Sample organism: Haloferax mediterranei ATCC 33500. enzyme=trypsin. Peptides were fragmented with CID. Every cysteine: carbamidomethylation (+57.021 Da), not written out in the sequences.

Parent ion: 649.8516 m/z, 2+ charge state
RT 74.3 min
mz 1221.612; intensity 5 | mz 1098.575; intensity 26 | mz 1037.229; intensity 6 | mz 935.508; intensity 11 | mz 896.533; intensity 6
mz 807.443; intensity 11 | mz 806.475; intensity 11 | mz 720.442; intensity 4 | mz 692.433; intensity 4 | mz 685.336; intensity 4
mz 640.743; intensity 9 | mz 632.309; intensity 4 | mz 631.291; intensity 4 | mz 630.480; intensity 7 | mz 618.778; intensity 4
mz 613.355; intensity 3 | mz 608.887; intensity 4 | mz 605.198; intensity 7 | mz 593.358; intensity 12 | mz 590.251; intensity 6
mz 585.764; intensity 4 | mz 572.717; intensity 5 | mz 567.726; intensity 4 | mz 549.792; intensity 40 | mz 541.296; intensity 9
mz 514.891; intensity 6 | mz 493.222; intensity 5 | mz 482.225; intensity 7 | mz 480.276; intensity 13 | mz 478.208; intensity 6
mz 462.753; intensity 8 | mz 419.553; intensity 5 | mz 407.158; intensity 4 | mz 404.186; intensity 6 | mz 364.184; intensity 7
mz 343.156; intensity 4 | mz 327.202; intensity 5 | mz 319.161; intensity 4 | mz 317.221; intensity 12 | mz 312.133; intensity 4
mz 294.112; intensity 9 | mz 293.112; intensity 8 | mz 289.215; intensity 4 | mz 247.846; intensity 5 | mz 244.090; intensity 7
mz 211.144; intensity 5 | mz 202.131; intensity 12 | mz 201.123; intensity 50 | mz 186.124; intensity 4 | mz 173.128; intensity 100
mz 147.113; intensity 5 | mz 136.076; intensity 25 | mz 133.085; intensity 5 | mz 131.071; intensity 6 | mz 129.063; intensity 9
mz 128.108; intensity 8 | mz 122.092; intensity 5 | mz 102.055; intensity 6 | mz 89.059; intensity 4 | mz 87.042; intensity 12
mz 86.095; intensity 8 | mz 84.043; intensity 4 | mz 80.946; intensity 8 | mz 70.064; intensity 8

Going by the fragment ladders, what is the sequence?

The precursor ion at m/z 649.8516 carries charge 2+, so its neutral mass is 1297.689 Da.

y series, read from the C-terminus, beginning at water plus a proton (19.018):
y1 147.113: +128.095 = K
y3 317.221: +170.108 = a gap consistent with A + V, or G + L/I
y4 480.276: +163.055 = Y
y5 593.358: +113.082 = L/I
y6 692.433: +99.075 = V
y7 806.475: +114.042 = N
y8 935.508: +129.033 = E
y9 1098.575: +163.067 = Y
End of the y ladder to MH+: 200.12 = a gap consistent with L/I + S, or T + V

For the b series, read from the N-terminus and start from a proton (1.007):
b2 201.123: +200.116 = a gap consistent with L/I + S, or T + V
b3 364.184: +163.061 = Y
b4 493.222: +129.038 = E

Combined: [200.116 Da]YENVLY[170.108 Da]K. These steps give only the mass of each gap. L = Leu or Ile.

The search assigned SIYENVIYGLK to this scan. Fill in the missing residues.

SI weighs 200.116, for the gap of 200.116.
GL weighs 170.106, for the gap of 170.108.
The peptide's calculated mass is 1297.692 Da.

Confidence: 99%
Peak identities: 147.113 y1; 317.221 y3; 480.276 y4; 593.358 y5; 692.433 y6; 806.475 y7; 935.508 y8; 1098.575 y9; 549.792 y9²⁺; 201.123 b2; 364.184 b3; 493.222 b4; 590.251 b5-NH3; 173.128 a2; 244.090 int(EN); 293.112 int(YE); 327.202 int(NVI); 343.156 int(ENV); 84.043 Imm-E-H2O; 86.095 Imm-L/I; 102.055 Imm-E; 136.076 Imm-Y